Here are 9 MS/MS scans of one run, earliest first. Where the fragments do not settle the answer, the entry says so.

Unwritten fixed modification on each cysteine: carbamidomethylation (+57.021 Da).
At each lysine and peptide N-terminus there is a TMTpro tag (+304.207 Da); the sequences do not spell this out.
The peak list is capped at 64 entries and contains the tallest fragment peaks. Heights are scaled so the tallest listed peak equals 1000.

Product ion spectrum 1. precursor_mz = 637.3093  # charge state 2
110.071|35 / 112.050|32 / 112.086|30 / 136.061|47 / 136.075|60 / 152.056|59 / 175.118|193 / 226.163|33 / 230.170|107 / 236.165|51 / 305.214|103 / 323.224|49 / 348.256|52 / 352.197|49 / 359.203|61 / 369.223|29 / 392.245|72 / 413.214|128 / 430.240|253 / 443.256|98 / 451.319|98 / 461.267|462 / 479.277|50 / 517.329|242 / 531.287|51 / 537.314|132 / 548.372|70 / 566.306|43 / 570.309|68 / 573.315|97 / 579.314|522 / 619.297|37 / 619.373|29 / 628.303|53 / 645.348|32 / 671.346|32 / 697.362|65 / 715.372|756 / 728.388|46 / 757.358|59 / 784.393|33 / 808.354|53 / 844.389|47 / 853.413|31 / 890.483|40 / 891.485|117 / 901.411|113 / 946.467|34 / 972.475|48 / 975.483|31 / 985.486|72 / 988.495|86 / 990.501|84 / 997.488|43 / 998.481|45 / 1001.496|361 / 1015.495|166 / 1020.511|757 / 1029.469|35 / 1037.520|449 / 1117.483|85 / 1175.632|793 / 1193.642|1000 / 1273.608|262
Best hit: SS[Phospho]PASTPSR, 0.90
Modified residues: phosphorylation on S2
Calculated monoisotopic mass: 1272.6036 Da
Bonds covered: 4 of 8
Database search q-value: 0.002
Peak annotations: 112.086 imm. R-17, 175.118 y1, 305.214 whole tag, 359.203 y3, 392.245 b1, 461.267 b2-98, 628.303 p-18^2+, 697.362 y7-18, 715.372 y7, 784.393 y8-98, 1273.608 p

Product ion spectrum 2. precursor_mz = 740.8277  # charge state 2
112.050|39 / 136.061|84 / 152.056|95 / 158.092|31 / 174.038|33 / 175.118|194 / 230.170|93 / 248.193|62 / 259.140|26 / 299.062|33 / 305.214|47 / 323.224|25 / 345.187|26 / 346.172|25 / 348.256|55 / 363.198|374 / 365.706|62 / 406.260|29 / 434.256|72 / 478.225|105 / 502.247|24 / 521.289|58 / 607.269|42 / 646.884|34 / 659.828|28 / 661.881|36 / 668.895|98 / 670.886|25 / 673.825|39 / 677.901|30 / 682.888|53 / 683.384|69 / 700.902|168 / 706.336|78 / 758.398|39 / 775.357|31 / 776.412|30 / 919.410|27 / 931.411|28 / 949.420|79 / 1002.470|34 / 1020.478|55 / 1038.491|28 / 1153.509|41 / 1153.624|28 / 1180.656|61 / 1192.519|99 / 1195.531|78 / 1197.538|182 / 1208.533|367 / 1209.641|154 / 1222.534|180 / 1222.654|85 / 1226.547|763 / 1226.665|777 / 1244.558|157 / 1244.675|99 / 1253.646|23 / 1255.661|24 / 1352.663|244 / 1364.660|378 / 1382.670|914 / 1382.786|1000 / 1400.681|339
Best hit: ESS[Phospho]SVEDSTR, 0.45; alternatively ESSS[Phospho]VEDSTR, 0.45
Same sequence; the site is what is uncertain.
Protein match: Centromere protein I (Cenpi, Q8K1K4)
Peak annotations under the best match: 158.092 y1-17, 175.118 y1, 259.140 y2-17, 305.214 whole tag, 345.187 y3-18, 346.172 y3-17, 363.198 y3, 406.260 a1, 434.256 b1, 478.225 y4, 521.289 b2, 607.269 y5, 706.336 y6, 775.357 y7-18, 776.412 b5-98, 949.420 y9-98, 1020.478 b7-98

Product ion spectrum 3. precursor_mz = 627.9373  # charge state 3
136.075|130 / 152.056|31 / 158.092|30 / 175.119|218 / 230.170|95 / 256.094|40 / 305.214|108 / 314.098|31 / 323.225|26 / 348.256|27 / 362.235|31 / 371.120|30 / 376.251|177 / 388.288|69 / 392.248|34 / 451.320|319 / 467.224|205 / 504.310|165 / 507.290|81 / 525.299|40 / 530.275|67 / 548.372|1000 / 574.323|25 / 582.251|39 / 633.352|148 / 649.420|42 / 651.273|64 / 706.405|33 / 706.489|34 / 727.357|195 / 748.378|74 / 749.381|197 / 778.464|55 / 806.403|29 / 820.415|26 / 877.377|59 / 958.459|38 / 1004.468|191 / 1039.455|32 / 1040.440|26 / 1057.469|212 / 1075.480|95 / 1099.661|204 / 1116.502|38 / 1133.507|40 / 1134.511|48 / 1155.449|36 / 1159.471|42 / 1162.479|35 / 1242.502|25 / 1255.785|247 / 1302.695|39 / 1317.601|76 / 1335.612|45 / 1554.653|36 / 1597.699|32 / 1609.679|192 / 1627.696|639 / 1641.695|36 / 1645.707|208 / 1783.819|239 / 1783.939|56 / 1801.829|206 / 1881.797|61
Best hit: GYSDYSRS[Phospho]DYER, 0.75; alternatively GYSDYS[Phospho]RSDYER, 0.20
Same sequence; the site is what is uncertain.
Peak annotations under the best match: 136.075 imm. Y, 158.092 y1-17, 175.119 y1, 305.214 whole tag, 362.235 b1, 467.224 y3, 507.290 b2-18, 525.299 b2, 582.251 y4, 651.273 y5-98, 727.357 b4, 1057.469 y8-98, 1155.449 y8, 1317.601 b9-98, 1881.797 p

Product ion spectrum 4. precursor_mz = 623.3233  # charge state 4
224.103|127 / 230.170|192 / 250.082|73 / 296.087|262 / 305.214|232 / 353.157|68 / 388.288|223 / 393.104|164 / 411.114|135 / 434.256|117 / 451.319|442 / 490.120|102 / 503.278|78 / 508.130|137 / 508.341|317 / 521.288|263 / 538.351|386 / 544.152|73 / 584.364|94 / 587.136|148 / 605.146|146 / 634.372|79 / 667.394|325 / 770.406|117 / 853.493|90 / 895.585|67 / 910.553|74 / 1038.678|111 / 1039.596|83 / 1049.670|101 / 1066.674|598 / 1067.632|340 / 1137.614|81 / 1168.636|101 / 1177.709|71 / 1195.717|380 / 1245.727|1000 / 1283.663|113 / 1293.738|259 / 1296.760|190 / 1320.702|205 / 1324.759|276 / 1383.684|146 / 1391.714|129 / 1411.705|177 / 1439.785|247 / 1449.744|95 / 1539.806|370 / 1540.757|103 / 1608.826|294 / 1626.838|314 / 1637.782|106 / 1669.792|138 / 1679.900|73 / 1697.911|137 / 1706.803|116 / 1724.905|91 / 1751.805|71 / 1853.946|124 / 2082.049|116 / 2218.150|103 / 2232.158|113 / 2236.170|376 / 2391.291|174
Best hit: RSKS[Phospho]EDMDSVESK, 0.60; alternatively RS[Phospho]KSEDMDSVESK, 0.35
Same sequence; the site is what is uncertain.
Protein match: Activating transcription factor 7-interacting protein 1 (Atf7ip, Q7TT18)
Peak annotations under the best match: 305.214 whole tag, 451.319 y1, 538.351 y2, 667.394 y3, 770.406 b8-98^2+, 853.493 y5, 1049.670 b4-98, 1293.738 b6-98, 1391.714 b6, 1539.806 b8-98, 1626.838 b9-98, 1637.782 b8, 1706.803 b9-18

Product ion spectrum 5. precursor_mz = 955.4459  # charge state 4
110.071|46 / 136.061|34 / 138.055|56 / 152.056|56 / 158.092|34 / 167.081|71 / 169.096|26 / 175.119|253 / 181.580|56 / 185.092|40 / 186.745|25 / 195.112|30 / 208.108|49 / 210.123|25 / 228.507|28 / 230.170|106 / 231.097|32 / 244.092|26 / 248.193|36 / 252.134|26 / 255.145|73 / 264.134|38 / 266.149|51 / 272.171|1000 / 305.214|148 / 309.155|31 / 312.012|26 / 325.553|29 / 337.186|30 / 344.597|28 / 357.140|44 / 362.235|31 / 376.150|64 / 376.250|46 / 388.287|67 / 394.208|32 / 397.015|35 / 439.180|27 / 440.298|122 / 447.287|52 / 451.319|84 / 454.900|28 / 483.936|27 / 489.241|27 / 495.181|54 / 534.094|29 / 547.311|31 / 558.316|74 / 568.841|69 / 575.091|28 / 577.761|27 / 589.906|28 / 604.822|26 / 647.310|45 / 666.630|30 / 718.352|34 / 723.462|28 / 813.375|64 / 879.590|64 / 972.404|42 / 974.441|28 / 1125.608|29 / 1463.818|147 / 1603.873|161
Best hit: AAKPCPTEAS[Phospho]PPAASPSGDSS[Phospho]PPATAPYDPR, 0.25; alternatively AAKPCPTEAS[Phospho]PPAAS[Phospho]PSGDSSPPATAPYDPR, 0.20; alternatively AAKPCPTEASPPAAS[Phospho]PSGDSS[Phospho]PPATAPYDPR, 0.10; alternatively AAKPCPTEAS[Phospho]PPAASPSGDS[Phospho]SPPATAPYDPR, 0.05
Same sequence; the site is what is uncertain.
Peak annotations under the best match: 158.092 y1-17, 167.081 internal SP-18, 169.096 internal PA, 175.119 y1, 185.092 internal SP, 195.112 internal PP, 231.097 internal TE, 255.145 y2-17, 266.149 internal PPA, 272.171 y2, 305.214 whole tag, 337.186 internal PPAA, 357.140 internal PSGD, 376.150 internal PYD, 376.250 b1, 440.298 b3^2+, 447.287 b2, 568.841 b5^2+, 647.310 y5, 718.352 y6, 879.590 b3, 1463.818 b8, 1603.873 b10-98

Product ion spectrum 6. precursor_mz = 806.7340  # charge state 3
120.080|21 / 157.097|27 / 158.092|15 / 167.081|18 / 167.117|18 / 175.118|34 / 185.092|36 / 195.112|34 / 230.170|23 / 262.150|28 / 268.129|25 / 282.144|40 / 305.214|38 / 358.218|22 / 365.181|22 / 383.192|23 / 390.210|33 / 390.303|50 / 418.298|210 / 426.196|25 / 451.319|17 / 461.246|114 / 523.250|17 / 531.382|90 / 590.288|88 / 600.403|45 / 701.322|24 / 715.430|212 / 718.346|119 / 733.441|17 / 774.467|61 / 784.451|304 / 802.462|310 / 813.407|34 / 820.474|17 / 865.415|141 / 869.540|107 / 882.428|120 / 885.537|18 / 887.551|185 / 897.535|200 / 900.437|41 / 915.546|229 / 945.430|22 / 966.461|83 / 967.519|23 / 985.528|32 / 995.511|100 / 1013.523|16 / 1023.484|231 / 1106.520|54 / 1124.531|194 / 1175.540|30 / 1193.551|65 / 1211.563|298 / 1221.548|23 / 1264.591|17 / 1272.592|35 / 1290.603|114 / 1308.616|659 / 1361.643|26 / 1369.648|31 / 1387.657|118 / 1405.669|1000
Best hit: LLS[Phospho]DSLPPSTGTFQEAQSR, 0.99
Modified residues: phosphorylation on S3
Calculated monoisotopic mass: 2417.1800 Da
Bonds covered: 17 of 18
Protein match: Talin-1 (Tln1, P26039)
Peak annotations: 120.080 imm. F, 157.097 internal PS-28, 158.092 y1-17, 167.081 internal PS-18, 167.117 internal PP-28, 175.118 y1, 185.092 internal PS, 195.112 internal PP, 262.150 y2, 282.144 internal PPS, 305.214 whole tag, 383.192 internal PPST, 390.210 y3, 390.303 a1, 418.298 b1, 461.246 y4, 531.382 b2, 590.288 y5, 600.403 b3-98, 701.322 y6-17, 715.430 b4-98, 718.346 y6, 802.462 b5-98, 813.407 b4, 865.415 y7, 882.428 b5-18, 900.437 b5, 915.546 b6-98, 966.461 y8, 985.528 a6, 995.511 b6-18, 1013.523 b6, 1023.484 y9, 1106.520 y10-18, 1124.531 y10, 1193.551 y11-18, 1211.563 y11, 1290.603 y12-18, 1308.616 y12, 1387.657 y13-18, 1405.669 y13

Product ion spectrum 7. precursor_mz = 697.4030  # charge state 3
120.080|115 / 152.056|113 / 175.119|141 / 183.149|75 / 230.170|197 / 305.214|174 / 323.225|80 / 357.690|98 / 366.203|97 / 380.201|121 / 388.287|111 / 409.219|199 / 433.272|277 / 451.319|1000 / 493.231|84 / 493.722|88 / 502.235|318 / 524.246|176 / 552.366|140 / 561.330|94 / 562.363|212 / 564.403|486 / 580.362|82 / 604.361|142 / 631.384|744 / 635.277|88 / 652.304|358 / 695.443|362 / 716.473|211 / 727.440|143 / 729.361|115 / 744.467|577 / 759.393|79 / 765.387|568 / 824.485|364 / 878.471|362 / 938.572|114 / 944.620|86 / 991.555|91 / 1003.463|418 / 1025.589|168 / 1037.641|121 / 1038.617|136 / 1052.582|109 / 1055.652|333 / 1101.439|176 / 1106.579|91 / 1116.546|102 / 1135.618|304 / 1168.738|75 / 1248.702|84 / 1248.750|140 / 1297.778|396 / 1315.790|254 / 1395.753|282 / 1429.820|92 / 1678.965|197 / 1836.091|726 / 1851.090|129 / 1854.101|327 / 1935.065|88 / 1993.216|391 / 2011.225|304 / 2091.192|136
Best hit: TRS[Phospho]LPITIEMLK, 0.98
Modified residues: phosphorylation on S3
Calculated monoisotopic mass: 2089.1867 Da
Bonds covered: 8 of 11
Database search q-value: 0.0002
Protein match: Phosphatase and actin regulator 4 (Phactr4, Q501J7)
Peak annotations: 305.214 whole tag, 451.319 y1, 562.363 b2, 564.403 y2, 631.384 b3-98, 695.443 y3, 729.361 b3, 744.467 b4-98, 824.485 y4, 1038.617 y6, 1052.582 b6, 1055.652 b7-98, 1135.618 b7-18, 1168.738 b8-98, 1248.702 b8-18, 1248.750 y8, 1297.778 b9-98, 1395.753 b9

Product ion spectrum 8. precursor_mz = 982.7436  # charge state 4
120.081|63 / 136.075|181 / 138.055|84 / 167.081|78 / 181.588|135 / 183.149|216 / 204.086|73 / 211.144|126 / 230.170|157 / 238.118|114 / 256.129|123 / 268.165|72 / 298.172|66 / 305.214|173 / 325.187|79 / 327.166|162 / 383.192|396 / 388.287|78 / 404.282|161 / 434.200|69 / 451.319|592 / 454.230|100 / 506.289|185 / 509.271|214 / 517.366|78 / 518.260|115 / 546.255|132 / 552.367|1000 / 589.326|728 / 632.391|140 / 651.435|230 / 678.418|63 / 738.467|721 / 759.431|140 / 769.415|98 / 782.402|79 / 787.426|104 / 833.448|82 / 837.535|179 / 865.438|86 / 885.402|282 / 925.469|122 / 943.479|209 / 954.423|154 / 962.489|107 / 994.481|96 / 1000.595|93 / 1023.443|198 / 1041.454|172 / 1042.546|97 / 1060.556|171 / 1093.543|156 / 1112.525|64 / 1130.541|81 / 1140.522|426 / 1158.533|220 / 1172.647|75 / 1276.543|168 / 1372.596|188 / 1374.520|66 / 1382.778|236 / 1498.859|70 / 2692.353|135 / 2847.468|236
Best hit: SNT[Phospho]PTSSVPSAAVT[Phospho]PLNESLQPLGDYVSVTK, 0.45; alternatively SNT[Phospho]PTSSVPS[Phospho]AAVTPLNESLQPLGDYVSVTK, 0.25; alternatively SNT[Phospho]PTSSVPSAAVTPLNES[Phospho]LQPLGDYVSVTK, 0.15
Same sequence; the site is what is uncertain.
Protein match: C-Jun-amino-terminal kinase-interacting protein 3 (Mapk8ip3, Q9ESN9)
Peak annotations under the best match: 136.075 imm. Y, 183.149 internal PL-28, 211.144 internal PL, 238.118 internal PSA-18, 256.129 internal PSA, 268.165 internal PLG, 305.214 whole tag, 325.187 internal PLN, 327.166 internal PSAA, 383.192 internal PLGD, 451.319 y1, 454.230 internal PLNE, 506.289 b2, 546.255 internal PLGDY, 552.367 y2, 589.326 b3-98, 651.435 y3, 738.467 y4, 787.426 b5-98, 837.535 y5, 885.402 b5, 954.423 b6-18, 1000.595 y6, 1041.454 b7-18, 1060.556 b8-98, 1130.541 a8, 1140.522 b8-18, 1158.533 b8, 1172.647 y8, 1382.778 y10

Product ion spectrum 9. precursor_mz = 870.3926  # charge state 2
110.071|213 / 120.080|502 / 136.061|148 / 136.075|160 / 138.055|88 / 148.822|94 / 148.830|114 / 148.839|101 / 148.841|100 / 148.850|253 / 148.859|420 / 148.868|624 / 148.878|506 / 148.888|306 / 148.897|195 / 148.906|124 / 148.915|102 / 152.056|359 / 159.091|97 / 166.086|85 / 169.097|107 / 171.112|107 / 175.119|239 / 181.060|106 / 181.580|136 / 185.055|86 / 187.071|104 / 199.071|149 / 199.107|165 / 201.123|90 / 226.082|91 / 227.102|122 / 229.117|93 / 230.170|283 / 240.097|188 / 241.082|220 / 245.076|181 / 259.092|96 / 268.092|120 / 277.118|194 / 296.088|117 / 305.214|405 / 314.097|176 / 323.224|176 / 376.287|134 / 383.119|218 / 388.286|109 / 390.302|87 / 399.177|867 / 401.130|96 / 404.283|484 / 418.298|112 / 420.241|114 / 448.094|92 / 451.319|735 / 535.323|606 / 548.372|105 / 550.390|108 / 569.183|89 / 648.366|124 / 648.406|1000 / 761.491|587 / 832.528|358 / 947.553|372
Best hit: VMLLADSS[Phospho]EDEF, 0.60; alternatively VMLLADS[Phospho]SEDEF, 0.40
Same sequence; the site is what is uncertain.
Protein match: Armadillo-like helical domain-containing protein 4 (Armh4, Q8BT18)
Peak annotations under the best match: 120.080 imm. F, 166.086 y1, 277.118 y2-18, 305.214 whole tag, 376.287 a1, 404.283 b1, 535.323 b2, 648.406 b3, 761.491 b4, 832.528 b5, 947.553 b6

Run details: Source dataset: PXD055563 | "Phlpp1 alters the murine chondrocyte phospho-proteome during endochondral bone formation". The sample is from Mus musculus. Experimental condition: material: chondrocytes; extract: phosphopeptide enriched (Fe-NTA); fraction: 08. Enzyme used for proteolysis: trypsin. Source instrument: Orbitrap Fusion Lumos.